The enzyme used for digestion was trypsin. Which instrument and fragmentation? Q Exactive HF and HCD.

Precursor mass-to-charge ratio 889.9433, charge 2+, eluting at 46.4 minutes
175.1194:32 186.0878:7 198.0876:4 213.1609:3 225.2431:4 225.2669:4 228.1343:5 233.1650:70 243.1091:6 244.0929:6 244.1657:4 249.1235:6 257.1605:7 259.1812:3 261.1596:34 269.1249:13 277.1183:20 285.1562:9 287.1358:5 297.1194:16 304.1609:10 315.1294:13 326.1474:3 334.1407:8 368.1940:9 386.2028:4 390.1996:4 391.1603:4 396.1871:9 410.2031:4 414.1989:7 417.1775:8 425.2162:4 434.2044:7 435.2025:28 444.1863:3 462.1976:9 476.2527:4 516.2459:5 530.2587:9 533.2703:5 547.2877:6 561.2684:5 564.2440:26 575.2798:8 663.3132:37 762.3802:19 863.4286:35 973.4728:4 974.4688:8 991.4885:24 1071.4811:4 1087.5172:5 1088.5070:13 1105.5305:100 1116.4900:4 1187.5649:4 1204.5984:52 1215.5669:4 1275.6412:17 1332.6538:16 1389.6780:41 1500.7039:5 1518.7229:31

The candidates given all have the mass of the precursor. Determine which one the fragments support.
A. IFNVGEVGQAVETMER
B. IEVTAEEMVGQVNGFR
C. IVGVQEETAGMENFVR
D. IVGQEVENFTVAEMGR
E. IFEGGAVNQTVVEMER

Candidate E: IFEGGAVNQTVVEMER. A count of matched b and y ions gives 5 for A, 2 for B, 2 for C, 2 for D and 17 for E.

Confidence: 0.99
Fragment ions:
- 175.12: y1
- 186.09: internal-GGA
- 228.13: internal-GAV
- 233.17: a2
- 243.11: internal-NQ
- 244.09: internal-EGG
- 249.12: internal-FE-CO
- 261.16: b2
- 277.12: internal-FE
- 285.16: internal-AVN
- 287.14: y2-NH3
- 304.16: y2
- 315.13: internal-EGGA
- 334.14: internal-FEG
- 390.20: b3
- 391.16: internal-FEGG
- 435.20: y3
- 547.29: a6
- 564.24: y4
- 575.28: b6
- 663.31: y5
- 762.38: y6
- 863.43: y7
- 973.47: y8-H2O
- 974.47: y8-NH3
- 991.49: y8
- 1087.52: y9-H2O
- 1088.51: y9-NH3
- 1105.53: y9
- 1187.56: y10-NH3
- 1204.60: y10
- 1275.64: y11
- 1332.65: y12
- 1389.68: y13
- 1500.70: y14-H2O
- 1518.72: y14